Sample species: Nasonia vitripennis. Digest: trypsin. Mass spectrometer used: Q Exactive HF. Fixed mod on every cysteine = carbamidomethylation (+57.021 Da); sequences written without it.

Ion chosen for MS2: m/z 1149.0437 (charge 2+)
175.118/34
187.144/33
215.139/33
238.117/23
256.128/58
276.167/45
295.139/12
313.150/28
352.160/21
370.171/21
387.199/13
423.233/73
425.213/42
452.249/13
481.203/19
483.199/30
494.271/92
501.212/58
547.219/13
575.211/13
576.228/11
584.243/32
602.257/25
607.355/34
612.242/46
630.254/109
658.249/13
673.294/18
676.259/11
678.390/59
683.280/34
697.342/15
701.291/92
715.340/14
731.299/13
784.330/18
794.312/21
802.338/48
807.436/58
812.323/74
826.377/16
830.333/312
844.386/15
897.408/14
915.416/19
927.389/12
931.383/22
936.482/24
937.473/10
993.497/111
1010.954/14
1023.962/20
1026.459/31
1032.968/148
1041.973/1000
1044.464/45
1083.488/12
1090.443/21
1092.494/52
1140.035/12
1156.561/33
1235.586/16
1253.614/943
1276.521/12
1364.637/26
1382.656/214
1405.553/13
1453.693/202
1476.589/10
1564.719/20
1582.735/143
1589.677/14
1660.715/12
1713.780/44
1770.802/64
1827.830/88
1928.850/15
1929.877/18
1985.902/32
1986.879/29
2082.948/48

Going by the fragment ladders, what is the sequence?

The precursor ion at m/z 1149.0437 carries charge 2+, so its neutral mass is 2296.073 Da.

y-ion series, C-terminus onward, starting at 19.018 (water plus a proton):
y1 175.118: +156.100 = R
y2 276.167: +101.049 = T
y3 423.233: +147.066 = F
y4 494.271: +71.038 = A
y5 607.355: +113.084 = L/I
y6 678.390: +71.035 = A
y7 807.436: +129.046 = E
y8 936.482: +129.046 = E
y9 993.497: +57.015 = G
y10 1156.561: +163.064 = Y
y11 1253.614: +97.053 = P
y12 1382.656: +129.042 = E
y13 1453.693: +71.037 = A
y14 1582.735: +129.042 = E
y15 1713.780: +131.045 = M
y16 1770.802: +57.022 = G
y17 1827.830: +57.028 = G
y19 1985.902: +158.072 = possibly A + S, or G + T (order not shown)
y20 2082.948: +97.046 = P
The last y ion falls 214.13 short of MH+, which corresponds to possibly L/I + T (order not shown)

The b-ion series, read from the N-terminus, with a start of 1.007 (one proton):
b2 215.139: +214.132 = possibly L/I + T (order not shown)
b ion 715.340: +500.201 = a gap, left open
b ion 844.386: +129.046 = E
b ion 915.416: +71.030 = A
b ion 1044.464: +129.048 = E

From these steps alone: <gap 214.132>P<gap 158.072>GGMEAEPYGEEALAFTR. L stands for leucine or isoleucine, which have the same mass.

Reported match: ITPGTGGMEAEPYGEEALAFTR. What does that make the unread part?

- IT: calculated 214.132, observed 214.132
- GT: calculated 158.069, observed 158.072
Its calculated mass is 2296.068 Da, and the precursor gives 2296.073.

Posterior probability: 99%
Identified fragments: y1 at 175.12; a2 at 187.14; b2 at 215.14; internal TPG-H2O at 238.12; internal TPG at 256.13; y2 at 276.17; internal PGTG at 313.15; internal PGTGG at 370.17; y3 at 423.23; b5-H2O at 452.25; y4 at 494.27; internal PGTGGM at 501.21; internal PYGEE at 576.23; y5 at 607.36; y6 at 678.39; b8 at 715.34; y7 at 807.44; b9-H2O at 826.38; b9 at 844.39; b10-H2O at 897.41; b10 at 915.42; y8 at 936.48; y9 at 993.50; b11-H2O at 1026.46; y20-H2O^2+ at 1032.97; y20^2+ at 1041.97; b11 at 1044.46; y21-H2O^2+ at 1083.49; y21^2+ at 1092.49; p-H2O^2+ at 1140.04; y10 at 1156.56; y11 at 1253.61; y12-H2O at 1364.64; y12 at 1382.66; y13 at 1453.69; y14-H2O at 1564.72; y14 at 1582.74; y15 at 1713.78; y16 at 1770.80; y17 at 1827.83; y18 at 1928.85; y19 at 1985.90; y20 at 2082.95